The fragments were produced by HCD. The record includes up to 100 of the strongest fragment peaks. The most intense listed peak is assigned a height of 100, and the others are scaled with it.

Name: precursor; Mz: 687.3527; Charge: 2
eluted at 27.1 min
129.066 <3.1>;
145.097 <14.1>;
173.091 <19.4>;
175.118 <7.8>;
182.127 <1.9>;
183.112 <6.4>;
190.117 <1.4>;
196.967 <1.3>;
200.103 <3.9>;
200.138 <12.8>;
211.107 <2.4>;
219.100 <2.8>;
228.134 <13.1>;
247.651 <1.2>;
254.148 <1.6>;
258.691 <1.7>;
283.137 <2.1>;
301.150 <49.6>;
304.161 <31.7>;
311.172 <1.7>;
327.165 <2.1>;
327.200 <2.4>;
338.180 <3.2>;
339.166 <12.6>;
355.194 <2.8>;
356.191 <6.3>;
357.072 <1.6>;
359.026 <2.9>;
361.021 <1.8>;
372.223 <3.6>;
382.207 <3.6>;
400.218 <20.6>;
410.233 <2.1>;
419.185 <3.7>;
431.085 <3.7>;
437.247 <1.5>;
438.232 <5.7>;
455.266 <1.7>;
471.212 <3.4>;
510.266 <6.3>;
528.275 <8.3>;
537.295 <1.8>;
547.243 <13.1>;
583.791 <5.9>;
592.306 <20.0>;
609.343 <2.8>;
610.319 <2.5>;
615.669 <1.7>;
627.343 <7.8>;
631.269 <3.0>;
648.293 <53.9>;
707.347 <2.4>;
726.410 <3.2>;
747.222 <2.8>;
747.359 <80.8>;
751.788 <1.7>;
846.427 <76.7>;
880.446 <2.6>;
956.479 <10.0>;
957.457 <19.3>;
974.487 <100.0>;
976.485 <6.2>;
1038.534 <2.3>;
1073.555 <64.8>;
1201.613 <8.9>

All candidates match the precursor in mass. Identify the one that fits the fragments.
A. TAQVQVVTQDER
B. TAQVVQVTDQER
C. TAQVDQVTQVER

A, TAQVQVVTQDER.

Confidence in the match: 0.99
Explained peaks: 145.097 = a(2), 173.091 = b(2), 175.118 = y(1), 200.103 = internal-AQ, 200.138 = internal-QV-28, 228.134 = internal-QV, 283.137 = b(3)-18, 301.150 = b(3), 304.161 = y(2), 327.200 = internal-VQV, 356.191 = internal-QVQ, 372.223 = a(4), 382.207 = b(4)-18, 400.218 = b(4), 419.185 = y(3), 510.266 = b(5)-18, 528.275 = b(5), 547.243 = y(4), 592.306 = y(10)-18^2+, 610.319 = b(6)-17, 627.343 = b(6), 631.269 = y(5)-17, 648.293 = y(5), 726.410 = b(7), 747.359 = y(6), 846.427 = y(7), 956.479 = y(8)-18, 957.457 = y(8)-17, 974.487 = y(8), 1073.555 = y(9), 1201.613 = y(10)